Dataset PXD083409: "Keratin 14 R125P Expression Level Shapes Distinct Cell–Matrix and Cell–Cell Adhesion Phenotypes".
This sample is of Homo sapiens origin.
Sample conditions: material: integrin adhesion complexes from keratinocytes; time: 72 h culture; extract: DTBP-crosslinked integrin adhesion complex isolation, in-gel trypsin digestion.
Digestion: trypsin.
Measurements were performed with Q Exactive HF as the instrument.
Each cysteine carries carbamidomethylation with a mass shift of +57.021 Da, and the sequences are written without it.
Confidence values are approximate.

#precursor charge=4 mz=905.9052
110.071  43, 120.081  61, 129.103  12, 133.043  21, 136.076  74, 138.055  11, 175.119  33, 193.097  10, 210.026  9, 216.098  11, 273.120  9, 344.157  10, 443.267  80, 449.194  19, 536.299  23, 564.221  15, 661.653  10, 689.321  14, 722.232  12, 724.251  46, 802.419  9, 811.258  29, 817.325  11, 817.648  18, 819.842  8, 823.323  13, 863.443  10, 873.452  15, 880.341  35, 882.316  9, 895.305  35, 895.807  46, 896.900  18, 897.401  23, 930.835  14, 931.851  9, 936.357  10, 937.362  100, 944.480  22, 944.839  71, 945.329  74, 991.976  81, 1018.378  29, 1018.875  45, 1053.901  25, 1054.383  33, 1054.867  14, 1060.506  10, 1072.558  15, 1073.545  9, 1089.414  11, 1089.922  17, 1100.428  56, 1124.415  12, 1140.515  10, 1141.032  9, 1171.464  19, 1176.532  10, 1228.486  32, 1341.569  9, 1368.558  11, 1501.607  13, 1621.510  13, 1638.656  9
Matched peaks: y1 +R = 175.119 | y7++ = 443.267 | y9++ +AD = 536.299 | y14++ = 863.443 | y16++ +PC = 991.976 | y16+++ = 661.653 | y17++ +H = 1060.506 | y18++ +C = 1140.515 | b9 = 1171.464 | b11 +VA = 1341.569 | b12 +C = 1501.607 | b13 +H = 1638.656 | b13++ = 819.842 | b22++ = 1368.558 | a2 = 193.097 | H immonium = 110.071 | F immonium = 120.081 | C(cam) immonium = 133.043 | Y immonium = 136.076
Assignment: GYCN[Deamidated]RYPVCVACHPCFQTYDADLREQALR, 80%
Neutral mass: 3619.592 Da